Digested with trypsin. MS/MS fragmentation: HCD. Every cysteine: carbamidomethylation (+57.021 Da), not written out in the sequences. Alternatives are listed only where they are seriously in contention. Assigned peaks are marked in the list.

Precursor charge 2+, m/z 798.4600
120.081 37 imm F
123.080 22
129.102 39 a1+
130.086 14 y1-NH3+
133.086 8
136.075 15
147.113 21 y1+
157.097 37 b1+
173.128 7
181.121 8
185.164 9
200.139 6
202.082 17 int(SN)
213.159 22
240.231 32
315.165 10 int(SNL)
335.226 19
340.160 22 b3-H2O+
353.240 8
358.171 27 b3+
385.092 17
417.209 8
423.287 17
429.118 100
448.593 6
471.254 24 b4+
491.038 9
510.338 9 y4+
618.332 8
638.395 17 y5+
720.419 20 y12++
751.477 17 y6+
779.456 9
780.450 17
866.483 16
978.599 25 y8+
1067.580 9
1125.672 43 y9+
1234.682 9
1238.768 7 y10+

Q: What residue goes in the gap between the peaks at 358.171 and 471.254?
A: That is a gap of 113.083, so it matches leucine or isoleucine (L/I) (residue mass 113.084).

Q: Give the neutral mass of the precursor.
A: 1594.905 Da, found by subtracting 1.00728 from the m/z and multiplying the difference by 2.

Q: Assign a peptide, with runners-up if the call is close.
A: (+43.01)-ISNLFNILQHILK
Confidence: 90%

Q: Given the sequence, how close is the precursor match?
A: Compared with the calculated m/z (798.4670), the error amounts to -8.8 ppm.

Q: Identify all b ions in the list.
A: b1, b3 and b4.

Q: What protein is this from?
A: Little elongation complex subunit 2 (ICE2, Q659A1), residues 838 to 850.